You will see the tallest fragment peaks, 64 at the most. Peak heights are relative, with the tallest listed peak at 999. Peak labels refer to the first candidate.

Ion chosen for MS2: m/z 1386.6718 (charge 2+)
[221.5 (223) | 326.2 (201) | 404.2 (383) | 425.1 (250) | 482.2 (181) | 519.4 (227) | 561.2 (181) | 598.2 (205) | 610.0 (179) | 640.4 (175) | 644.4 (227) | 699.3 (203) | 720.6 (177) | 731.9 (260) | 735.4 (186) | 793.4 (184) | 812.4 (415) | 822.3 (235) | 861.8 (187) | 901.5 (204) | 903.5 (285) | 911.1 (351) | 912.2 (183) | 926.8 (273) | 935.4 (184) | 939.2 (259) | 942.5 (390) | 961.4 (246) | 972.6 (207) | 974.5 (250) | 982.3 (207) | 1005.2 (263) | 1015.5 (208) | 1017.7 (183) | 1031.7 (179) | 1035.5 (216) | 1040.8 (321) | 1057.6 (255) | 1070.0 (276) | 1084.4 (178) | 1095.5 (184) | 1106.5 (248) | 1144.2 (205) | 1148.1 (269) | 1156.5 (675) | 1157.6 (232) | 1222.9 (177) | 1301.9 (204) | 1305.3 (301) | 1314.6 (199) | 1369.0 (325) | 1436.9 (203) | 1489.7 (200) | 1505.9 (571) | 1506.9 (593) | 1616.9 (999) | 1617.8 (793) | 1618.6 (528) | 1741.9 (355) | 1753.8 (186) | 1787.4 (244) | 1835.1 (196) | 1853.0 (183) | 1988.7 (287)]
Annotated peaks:
m/z 404.2: y3
m/z 519.4: y4
m/z 793.4: a8
m/z 903.5: b9-NH3
m/z 942.5: y8-H2O
m/z 1005.2: y18^2+
m/z 1031.7: y9
m/z 1040.8: y19^2+
m/z 1057.6: b10
m/z 1156.5: b11
m/z 1157.6: b11 iso1
m/z 1305.3: y24^2+
m/z 1616.9: y14
m/z 1617.8: y14 iso1
m/z 1741.9: b16
m/z 1853.0: y16
First choice: YMNANVAGVHVPDEMIAELQADKEK
ID confidence: 90%
Precursor mass error: +1.2 ppm; Matched intensity: 34%; Neutral mass: 2771.329 Da; Order not shown by the fragments: M2-V6, G8-V9, P12-I16, A17-A21, K23-K25

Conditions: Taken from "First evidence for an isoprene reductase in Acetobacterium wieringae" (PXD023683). Experimental condition: organism: enrichment culture (Acetobacterium wieringae and Comamonas sp.); material: cells; medium: H2/bicarbonate minimal medium; treatment: no isoprene; time: 10 days. The digest was prepared with trypsin. The fragmentation method was HCD, and the measurements were made on Orbitrap Fusion Lumos. Low-resolution MS/MS; allow 0.5 m/z on fragment masses.